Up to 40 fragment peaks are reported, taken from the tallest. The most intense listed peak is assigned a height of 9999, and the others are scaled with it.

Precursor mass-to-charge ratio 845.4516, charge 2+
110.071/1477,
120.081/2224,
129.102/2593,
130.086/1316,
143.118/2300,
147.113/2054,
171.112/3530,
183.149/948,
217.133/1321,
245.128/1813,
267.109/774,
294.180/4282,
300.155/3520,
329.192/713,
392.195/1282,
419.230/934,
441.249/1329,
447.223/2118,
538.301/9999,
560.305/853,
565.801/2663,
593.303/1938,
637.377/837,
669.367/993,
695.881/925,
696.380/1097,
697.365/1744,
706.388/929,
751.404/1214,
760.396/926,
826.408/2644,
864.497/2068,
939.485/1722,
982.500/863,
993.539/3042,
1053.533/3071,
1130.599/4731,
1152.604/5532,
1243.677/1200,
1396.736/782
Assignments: 147.113 [y1 +K], 294.180 [y2 +F], 441.249 [y3 +F], 538.301 [y4 +P], 864.497 [y7 +LNV], 993.539 [y8 +E], 1130.599 [y9 +H], 565.801 [y9^2], 1243.677 [y10 +L], 695.881 [y11^2 +F], 760.396 [y12^2 +E], 171.112 [b2 +AV], 300.155 [b3 +E], 447.223 [b4 +F], 560.305 [b5 +L], 697.365 [b6 +H], 826.408 [b7 +E], 939.485 [b8 +L], 1053.533 [b9 +N], 1152.604 [b10 +V], 129.102 [y1-H2O], 130.086 [y1-NH3], 143.118 [a2], 419.230 [a4], 669.367 [a6], 217.133 [int(PF-CO)], 245.128 [int(PF)], 267.109 [int(HE)], 392.195 [int(PFF)], 110.071 [Imm-H], 120.081 [Imm-F], 696.380 [y11^2 M+1]
Leading candidate: AVEFLHELNVPFFK
Estimated confidence: high
Modified residues: none; Molecular formula: C83H120N18O20; Error: -2.4 ppm; Cleavages seen: 12 of 13; Taxon: Homo sapiens; Neutral mass: 1688.889 Da; Order taken from the database: A1-V2

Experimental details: The sample was prepared from Homo sapiens. Note that fragmentation was by HCD.